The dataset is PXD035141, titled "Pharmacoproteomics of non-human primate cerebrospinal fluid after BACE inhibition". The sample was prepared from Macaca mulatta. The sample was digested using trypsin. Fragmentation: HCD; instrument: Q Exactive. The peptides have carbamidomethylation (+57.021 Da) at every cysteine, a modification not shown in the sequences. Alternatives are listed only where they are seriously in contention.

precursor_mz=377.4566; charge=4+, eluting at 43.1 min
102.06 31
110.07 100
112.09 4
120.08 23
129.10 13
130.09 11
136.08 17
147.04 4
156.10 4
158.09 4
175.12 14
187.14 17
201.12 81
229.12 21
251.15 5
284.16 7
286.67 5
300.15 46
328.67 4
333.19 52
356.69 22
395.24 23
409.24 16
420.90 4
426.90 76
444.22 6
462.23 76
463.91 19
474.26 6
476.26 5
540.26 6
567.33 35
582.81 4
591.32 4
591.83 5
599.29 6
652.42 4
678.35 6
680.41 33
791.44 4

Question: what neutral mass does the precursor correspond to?
Multiplying (m/z − 1.00728) by 4 gives a neutral mass of 1505.797 Da.

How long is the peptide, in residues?
13 residues long.

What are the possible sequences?
VEPLRAELHEGTR, 99%

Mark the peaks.
102.06 (imm(E)), 110.07 (imm(H)), 112.09 (imm(R-17)), 158.09 (y1-17), 175.12 (y1), 201.12 (a2), 229.12 (b2), 251.15 (internal LH), 300.15 (y5(2+)), 333.19 (y3), 356.69 (y6(2+)), 426.90 (y11(3+)), 444.22 (y4-18), 462.23 (y4), 567.33 (internal PLRAE), 582.81 (y10-17(2+)), 591.32 (y10(2+)), 599.29 (y5), 680.41 (internal PLRAEL)

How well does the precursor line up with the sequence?
Theory gives m/z 377.4560; the error is then +1.5 ppm.

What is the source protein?
Apolipoprotein A-I (APOA1, F7FQM7), residues 143 to 155.